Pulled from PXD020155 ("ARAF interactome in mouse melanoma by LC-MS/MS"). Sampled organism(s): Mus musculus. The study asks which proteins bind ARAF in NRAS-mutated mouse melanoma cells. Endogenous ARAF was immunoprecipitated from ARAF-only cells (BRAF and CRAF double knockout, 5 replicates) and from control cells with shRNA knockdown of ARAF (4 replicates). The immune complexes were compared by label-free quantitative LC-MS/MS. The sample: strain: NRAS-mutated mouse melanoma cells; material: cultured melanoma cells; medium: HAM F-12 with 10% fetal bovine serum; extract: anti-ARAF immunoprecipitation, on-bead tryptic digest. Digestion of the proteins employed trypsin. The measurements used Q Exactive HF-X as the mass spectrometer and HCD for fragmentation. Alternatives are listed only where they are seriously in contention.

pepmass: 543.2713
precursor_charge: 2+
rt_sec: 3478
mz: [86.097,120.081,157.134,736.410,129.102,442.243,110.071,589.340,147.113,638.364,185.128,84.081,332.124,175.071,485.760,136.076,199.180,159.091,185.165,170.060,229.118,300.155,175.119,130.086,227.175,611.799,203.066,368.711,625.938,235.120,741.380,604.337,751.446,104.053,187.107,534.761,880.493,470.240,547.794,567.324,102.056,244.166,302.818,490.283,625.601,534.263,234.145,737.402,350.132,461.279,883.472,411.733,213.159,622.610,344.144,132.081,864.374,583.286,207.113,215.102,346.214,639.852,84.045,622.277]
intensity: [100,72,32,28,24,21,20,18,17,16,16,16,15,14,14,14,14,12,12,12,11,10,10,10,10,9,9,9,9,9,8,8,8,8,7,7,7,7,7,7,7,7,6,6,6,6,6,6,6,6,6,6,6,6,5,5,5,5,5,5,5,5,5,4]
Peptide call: DSFFQRASK
P(correct): 99%
PTMs: none | Mass error: -1.9 ppm | Neutral mass: 1084.528 Da | Specificity: one end was not made by the enzyme | Order not shown by the fragments: R6-A7
Fragment annotation: 84.045 is imm. Q-NH3; 84.081 is imm. K-NH3; 120.081 is imm. F; 129.102 is y1-H2O+; 130.086 is y1-NH3+; 147.113 is y1+; 175.071 is a2+; 203.066 is b2+; 234.145 is y2+; 332.124 is b3-H2O+; 350.132 is b3+; 368.711 is y6++; 442.243 is y7++; 461.279 is y4+; 485.760 is y8++; 534.263 is parent-H2O++; 534.761 is parent-NH3++; 589.340 is y5+; 736.410 is y6+; 883.472 is y7+